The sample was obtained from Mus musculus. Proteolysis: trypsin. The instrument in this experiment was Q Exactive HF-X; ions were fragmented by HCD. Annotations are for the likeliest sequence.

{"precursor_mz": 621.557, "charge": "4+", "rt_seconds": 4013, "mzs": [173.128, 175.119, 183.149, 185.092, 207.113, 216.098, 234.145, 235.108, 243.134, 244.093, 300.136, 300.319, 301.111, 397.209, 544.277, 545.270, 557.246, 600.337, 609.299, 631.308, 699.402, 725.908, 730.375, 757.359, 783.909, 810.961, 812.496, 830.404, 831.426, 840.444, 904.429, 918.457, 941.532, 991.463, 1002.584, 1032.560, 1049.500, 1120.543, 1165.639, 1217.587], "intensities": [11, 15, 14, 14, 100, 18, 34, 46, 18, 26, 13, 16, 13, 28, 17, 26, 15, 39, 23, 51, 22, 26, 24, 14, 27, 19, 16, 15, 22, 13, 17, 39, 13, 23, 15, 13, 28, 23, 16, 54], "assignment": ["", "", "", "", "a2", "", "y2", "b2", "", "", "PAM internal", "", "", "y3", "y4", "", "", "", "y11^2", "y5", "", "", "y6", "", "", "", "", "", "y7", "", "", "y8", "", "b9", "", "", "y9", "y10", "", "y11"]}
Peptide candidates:
1. FSFANHSSLFKPAMSTVSFYSK, probability 0.99
Chemical formula: C116H167N27O32S; Calculated monoisotopic mass: 2482.1991 Da; Intensity explained: 54%; Cleavages seen: 12 of 21; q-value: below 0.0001; Protein match: N-acetyltransferase ESCO2 (Esco2, Q8CIB9); Protein positions: 78-99; Precursor neutral mass: 2482.199 Da; Order not fixed by the main ion series: F1-S2, F3-L9, F10-K11, S21-K22